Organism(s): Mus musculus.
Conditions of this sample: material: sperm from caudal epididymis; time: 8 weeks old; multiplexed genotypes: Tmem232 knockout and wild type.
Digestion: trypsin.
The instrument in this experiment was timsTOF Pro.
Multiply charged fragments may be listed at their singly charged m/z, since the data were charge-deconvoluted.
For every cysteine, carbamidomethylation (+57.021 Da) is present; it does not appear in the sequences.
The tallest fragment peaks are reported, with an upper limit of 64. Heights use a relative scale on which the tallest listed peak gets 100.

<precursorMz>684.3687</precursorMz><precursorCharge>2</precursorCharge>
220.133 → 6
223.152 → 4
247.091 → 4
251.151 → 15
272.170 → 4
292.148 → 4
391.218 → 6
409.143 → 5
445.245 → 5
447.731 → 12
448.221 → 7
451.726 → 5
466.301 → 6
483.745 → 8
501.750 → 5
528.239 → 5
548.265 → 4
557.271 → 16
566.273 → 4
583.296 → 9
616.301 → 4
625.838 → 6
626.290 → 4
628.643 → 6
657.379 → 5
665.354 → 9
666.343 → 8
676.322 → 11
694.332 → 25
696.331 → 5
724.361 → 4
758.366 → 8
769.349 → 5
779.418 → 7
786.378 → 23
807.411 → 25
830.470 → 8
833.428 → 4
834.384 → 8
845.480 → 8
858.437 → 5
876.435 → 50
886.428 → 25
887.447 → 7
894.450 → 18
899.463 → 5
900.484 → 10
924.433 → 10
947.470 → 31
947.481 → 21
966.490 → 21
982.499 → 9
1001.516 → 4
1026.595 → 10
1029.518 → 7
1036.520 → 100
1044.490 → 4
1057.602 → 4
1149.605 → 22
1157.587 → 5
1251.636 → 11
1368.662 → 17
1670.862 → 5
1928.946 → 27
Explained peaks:
b2 +LH: 251.151
b5 +PMS: 566.273
b6 +Q: 694.332
b7 +L: 807.411
b8 +S: 894.450
b8^2+: 447.731
b10 +AA: 1036.520
b11 +I: 1149.605
b12^2+ +T: 625.838
b5-18: 548.265
b6-18: 676.322
b8-18: 876.435
b9-18: 947.481
a2: 223.152
a7: 779.418
PMSQL internal: 557.271
Peptide: LHPMSQLSAAITV
Probability correct: 0.99
Calculated mass: 1366.7279 Da; Precursor error: -3.7 ppm; Intensity explained: 46%; Bond coverage: 8 of 12; Species: Mus musculus; Specificity: one end was not made by the enzyme; Order not shown by the fragments: L1-H2, P3-S5